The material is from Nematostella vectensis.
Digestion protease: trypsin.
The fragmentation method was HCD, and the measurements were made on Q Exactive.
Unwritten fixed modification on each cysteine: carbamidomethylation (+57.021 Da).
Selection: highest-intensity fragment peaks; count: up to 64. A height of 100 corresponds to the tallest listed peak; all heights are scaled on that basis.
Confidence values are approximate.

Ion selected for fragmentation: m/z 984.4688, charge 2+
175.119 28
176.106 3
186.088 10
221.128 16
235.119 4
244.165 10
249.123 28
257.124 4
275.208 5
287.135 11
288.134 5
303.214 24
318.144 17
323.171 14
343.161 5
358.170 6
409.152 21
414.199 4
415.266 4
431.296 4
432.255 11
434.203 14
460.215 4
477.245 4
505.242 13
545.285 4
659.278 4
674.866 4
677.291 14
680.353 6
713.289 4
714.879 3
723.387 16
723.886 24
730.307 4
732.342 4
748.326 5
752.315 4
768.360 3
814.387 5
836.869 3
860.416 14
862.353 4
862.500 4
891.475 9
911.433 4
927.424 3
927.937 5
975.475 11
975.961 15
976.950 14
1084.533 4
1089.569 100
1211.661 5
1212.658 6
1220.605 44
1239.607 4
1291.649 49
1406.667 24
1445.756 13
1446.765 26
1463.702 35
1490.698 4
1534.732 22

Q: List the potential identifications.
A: FTGQAGN(+0.98)AMPTSCVLEKR, probability 99%

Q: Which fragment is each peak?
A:
m/z 175.119: y1
m/z 186.088: int. GQ
m/z 221.128: a2
m/z 249.123: b2
m/z 257.124: int. GQA
m/z 287.135: int. TGQ
m/z 288.134: b3-H2O
m/z 303.214: y2
m/z 358.170: int. TGQA
m/z 432.255: y3
m/z 434.203: b4
m/z 477.245: a5
m/z 505.242: b5
m/z 545.285: y9²⁺
m/z 659.278: b7-H2O
m/z 677.291: b7
m/z 730.307: b8-H2O
m/z 732.342: y13²⁺
m/z 748.326: b8
m/z 860.416: y16²⁺
m/z 862.353: b9-NH3
m/z 891.475: y7
m/z 975.475: prec-H2O²⁺
m/z 975.961: prec-NH3²⁺
m/z 1089.569: y9
m/z 1220.605: y10
m/z 1291.649: y11
m/z 1406.667: y12
m/z 1463.702: y13
m/z 1534.732: y14

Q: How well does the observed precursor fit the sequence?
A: Taking 984.4693 as the calculated m/z, the error equals -0.5 ppm.

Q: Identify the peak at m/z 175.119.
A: m/z 175.119 = y1; the last residue (R), charge 1+.